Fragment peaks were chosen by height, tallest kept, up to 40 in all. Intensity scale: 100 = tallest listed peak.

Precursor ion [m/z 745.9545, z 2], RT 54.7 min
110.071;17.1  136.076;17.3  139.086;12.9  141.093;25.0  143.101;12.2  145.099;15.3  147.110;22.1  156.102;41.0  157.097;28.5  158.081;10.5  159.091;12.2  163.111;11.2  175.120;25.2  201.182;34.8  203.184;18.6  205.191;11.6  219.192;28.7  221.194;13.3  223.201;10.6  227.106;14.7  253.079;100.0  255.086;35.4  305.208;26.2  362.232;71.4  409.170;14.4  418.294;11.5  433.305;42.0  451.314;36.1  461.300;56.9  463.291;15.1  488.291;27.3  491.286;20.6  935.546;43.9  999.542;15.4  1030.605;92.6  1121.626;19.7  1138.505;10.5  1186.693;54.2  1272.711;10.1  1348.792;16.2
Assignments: y1 +R at 175.120 | y10 at 1030.605 | b1 +[iTRAQ8plex]-G at 362.232 | b2 +V at 461.300 | a2 at 433.305
Best candidate: [iTRAQ8plex]-GVPISAILFGGR (strong)
Error: +1.4 ppm | Matched intensity: 26% | Bond coverage: 3 of 11 | Measured neutral mass: 1489.894 Da | Order taken from the database: P3-G11

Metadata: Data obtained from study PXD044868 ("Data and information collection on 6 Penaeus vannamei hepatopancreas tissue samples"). The sample was taken from Penaeus vannamei. Hepatopancreas protein extraction, iTRAQ labelling of pooled subgroups (3 per group), LC-MS/MS on a Q Exactive HF. Peptides were produced with trypsin as the protease. Data were collected on Q Exactive HF.